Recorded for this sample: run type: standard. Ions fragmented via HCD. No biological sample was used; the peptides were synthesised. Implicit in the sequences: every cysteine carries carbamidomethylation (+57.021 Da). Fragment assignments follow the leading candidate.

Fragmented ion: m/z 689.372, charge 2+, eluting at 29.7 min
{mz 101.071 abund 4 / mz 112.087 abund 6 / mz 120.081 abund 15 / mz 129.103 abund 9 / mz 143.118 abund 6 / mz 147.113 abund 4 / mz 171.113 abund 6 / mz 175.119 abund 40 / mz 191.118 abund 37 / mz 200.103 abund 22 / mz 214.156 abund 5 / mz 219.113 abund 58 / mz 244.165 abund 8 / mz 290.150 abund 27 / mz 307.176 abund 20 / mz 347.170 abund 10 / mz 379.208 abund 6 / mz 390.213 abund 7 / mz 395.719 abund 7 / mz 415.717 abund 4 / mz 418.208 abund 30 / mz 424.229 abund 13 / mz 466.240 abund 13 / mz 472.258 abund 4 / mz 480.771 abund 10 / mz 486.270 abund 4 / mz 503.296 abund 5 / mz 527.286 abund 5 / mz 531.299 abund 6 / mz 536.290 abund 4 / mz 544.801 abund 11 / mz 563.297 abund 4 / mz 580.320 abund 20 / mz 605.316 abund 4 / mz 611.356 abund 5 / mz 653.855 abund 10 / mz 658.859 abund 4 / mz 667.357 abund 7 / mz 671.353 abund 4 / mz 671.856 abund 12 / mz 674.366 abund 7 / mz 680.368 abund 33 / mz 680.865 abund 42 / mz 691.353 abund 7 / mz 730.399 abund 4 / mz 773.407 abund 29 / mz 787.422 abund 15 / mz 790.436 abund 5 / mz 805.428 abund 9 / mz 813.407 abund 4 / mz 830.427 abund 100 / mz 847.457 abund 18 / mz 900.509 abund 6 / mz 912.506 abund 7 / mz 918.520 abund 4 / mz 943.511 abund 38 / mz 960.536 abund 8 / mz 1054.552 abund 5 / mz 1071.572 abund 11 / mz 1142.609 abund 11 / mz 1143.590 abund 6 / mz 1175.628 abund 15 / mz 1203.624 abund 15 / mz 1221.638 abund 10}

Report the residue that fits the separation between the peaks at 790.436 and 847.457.
The residue matching the gap of 57.021 is glycine (G), residue mass 57.021.

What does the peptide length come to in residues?
13 amino acid residues.

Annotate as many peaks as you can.
| m/z | ion |
|---|---|
| 101.071 | immonium Q |
| 112.087 | immonium R-NH3 |
| 120.081 | immonium F |
| 143.118 | internal IG-CO |
| 171.113 | internal IG |
| 175.119 | y1 |
| 191.118 | a2 |
| 200.103 | internal AQ |
| 219.113 | b2 |
| 290.150 | b3 |
| 347.170 | internal FAQ |
| 379.208 | y3 |
| 390.213 | a4 |
| 395.719 | y7++ |
| 415.717 | y8-NH3++ |
| 418.208 | b4 |
| 424.229 | y8++ |
| 466.240 | y4 |
| 472.258 | y9-NH3++ |
| 480.771 | y9++ |
| 503.296 | a5 |
| 531.299 | b5 |
| 536.290 | y10-NH3++ |
| 544.801 | y10++ |
| 580.320 | y11++ |
| 605.316 | y5-NH3 |
| 653.855 | y12++ |
| 667.357 | b7-H2O |
| 680.368 | parent-H2O++ |
| 680.865 | parent-NH3++ |
| 773.407 | y7-NH3 |
| 790.436 | y7 |
| 830.427 | y8-NH3 |
| 847.457 | y8 |
| 912.506 | b9 |
| 943.511 | y9-NH3 |
| 960.536 | y9 |
| 1071.572 | y10-NH3 |
| 1142.609 | y11-NH3 |
| 1175.628 | a12 |
| 1203.624 | b12 |

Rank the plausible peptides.
AFAQIGPARSGFR (confidence 99%)

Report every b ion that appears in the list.
b2, b3, b4, b5, b9 and b12.

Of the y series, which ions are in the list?
y1, y3, y4, y7, y8, y9, y10, y11 and y12.

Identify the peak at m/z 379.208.
The peak at m/z 379.208 is y3: the last 3 residues (GFR), charge 1+.

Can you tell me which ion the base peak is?
That's y8-NH3 at m/z 830.427, in other words the last 8 residues (GPARSGFR), charge 1+ after loss of ammonia.